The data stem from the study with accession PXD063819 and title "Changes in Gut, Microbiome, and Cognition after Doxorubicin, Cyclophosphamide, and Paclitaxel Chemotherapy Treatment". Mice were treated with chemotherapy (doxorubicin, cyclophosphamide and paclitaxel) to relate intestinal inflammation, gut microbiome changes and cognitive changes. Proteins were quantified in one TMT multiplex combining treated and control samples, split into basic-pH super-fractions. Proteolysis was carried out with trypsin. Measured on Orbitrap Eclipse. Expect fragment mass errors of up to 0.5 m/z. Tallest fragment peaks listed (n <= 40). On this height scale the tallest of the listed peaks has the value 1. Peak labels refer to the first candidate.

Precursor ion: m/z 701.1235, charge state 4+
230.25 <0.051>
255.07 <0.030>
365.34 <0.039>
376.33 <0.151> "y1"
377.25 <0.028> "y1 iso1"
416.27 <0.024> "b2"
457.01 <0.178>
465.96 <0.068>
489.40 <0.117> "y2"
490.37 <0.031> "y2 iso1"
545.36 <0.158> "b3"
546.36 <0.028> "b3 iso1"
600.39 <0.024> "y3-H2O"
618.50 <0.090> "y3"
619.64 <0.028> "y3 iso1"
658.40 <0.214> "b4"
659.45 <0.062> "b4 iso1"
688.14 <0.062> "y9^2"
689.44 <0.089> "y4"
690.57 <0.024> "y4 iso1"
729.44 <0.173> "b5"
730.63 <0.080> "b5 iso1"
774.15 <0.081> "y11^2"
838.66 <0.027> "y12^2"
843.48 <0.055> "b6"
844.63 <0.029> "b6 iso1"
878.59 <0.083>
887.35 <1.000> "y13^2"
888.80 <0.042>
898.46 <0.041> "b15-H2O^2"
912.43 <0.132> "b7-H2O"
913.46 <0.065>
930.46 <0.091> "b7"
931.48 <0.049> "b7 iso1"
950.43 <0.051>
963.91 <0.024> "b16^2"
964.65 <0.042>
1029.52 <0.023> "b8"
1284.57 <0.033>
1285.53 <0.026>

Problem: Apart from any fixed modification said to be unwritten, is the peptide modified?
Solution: Yes. Mods: a TMT 6/10/11-plex tag on the N-terminus and a TMT 6/10/11-plex tag on K21.

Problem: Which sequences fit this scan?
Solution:
1) [TMT6plex]-DAELANSVPEGDRETLWAELK[TMT6plex] (0.99)